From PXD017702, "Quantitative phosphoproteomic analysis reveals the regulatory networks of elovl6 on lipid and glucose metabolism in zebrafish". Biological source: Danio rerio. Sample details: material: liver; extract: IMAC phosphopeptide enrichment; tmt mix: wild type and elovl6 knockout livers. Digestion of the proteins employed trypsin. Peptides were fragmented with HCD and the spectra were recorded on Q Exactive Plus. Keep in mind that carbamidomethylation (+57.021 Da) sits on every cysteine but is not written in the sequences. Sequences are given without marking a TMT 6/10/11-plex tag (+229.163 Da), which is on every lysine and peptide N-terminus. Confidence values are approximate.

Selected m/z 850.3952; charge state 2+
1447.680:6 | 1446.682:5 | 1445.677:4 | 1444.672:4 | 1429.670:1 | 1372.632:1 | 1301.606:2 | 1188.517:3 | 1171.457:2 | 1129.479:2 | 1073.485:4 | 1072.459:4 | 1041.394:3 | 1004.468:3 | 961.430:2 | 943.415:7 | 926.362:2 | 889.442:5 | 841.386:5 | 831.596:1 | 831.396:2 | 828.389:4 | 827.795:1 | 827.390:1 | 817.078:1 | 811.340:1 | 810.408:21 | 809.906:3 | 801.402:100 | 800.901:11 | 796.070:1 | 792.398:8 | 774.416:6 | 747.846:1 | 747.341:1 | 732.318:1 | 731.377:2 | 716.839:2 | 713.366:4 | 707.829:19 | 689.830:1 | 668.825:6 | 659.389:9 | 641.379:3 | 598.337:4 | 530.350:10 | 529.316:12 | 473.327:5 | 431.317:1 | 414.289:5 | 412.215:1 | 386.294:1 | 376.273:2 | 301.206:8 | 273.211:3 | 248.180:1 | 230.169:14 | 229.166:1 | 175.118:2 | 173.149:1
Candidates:
1. LGS(ph)DEDDEGPK (60%)
2. LGS(ph)DDEDEGPK (15%)
3. other (25%)
Precursor neutral mass: 1698.776 Da
Peak identities (first sequence): 230.169 is tag ion; 376.273 is y1; 473.327 is y2; 530.350 is y3; 641.379 is y4-H2O; 659.389 is y4; 713.366 is b5-H3PO4; 774.416 is y5; 801.402 is parent-H3PO4++; 811.340 is b5; 828.389 is b6-H3PO4; 841.386 is parent-H2O++; 889.442 is y6; 926.362 is b6; 943.415 is b7-H3PO4; 1041.394 is b7; 1072.459 is b8-H3PO4; 1129.479 is b9-H3PO4